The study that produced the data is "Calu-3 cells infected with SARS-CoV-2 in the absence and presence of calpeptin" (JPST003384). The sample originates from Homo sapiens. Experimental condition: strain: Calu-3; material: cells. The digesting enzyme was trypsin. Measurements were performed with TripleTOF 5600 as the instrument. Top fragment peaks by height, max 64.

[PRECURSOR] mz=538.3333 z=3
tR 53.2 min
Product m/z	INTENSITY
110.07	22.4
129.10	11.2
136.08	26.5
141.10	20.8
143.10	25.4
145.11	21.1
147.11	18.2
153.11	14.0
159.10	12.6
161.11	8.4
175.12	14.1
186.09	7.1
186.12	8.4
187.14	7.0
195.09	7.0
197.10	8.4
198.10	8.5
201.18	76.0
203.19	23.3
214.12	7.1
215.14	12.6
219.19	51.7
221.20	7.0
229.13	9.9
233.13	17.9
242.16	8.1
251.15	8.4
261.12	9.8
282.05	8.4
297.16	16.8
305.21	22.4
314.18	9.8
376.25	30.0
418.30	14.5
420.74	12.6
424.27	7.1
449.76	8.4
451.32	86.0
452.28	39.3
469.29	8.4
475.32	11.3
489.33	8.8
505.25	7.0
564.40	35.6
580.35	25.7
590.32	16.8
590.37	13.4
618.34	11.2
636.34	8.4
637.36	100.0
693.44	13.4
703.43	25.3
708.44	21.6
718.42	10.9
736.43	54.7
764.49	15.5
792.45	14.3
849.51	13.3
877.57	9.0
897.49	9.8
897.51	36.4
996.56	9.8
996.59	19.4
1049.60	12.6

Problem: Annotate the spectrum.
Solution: y1 451.32; y2 564.40; y3 693.44; y4 764.49; y5 877.57; b1 452.28; b2 580.35; b3 637.36; b4 736.43; b5 849.51; b7 1049.60; b4-H2O 718.42

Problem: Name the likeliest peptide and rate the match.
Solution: (+304.21)-FQGVIAELK(+304.21)
Probability correct: 99%

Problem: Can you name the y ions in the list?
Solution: y1, y2, y3, y4 and y5.

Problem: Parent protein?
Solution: Collagen alpha-1(XVIII) chain (COL18A1, P39060), residues 631 to 639.